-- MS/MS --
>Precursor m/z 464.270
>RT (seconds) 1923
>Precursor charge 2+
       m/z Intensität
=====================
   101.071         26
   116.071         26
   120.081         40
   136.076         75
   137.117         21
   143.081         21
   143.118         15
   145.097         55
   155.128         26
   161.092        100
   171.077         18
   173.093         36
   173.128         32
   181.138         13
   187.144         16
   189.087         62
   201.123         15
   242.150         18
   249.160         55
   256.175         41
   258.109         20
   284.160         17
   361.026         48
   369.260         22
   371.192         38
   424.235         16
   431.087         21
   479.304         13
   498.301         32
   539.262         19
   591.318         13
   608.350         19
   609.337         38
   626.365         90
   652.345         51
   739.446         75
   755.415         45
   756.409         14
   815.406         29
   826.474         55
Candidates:
  TSLQEITK[+8.0142] (0.90)
Calculated monoisotopic mass: 926.5164 Da
Explained intensity: 55%
Bond coverage: 7 of 7
Protein: Protein TANC2 (TANC2, Q9HCD6)
Measured neutral mass: 926.525 Da
What each peak is:
  101.071 imm. Q
  137.117 y1-H2O
  155.128 y1
  161.092 a2
  171.077 b2-H2O
  173.128 int. SL-CO
  189.087 b2
  201.123 int. SL
  242.150 int. LQ
  256.175 y2
  258.109 int. QE
  284.160 b3-H2O
  369.260 y3
  371.192 int. LQE
  498.301 y4
  608.350 y5-H2O
  609.337 y5-NH3
  626.365 y5
  739.446 y6
  826.474 y7

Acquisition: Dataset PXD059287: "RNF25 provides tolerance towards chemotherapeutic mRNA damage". The sample material stems from Homo sapiens. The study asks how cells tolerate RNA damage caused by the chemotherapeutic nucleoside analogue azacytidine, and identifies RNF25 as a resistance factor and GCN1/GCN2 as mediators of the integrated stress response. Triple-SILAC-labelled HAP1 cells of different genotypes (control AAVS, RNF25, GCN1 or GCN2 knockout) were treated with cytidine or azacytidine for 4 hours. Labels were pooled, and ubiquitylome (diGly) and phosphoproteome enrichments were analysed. Proteolysis was carried out with trypsin. The instrument was Q Exactive Plus, and the fragmentation method was HCD.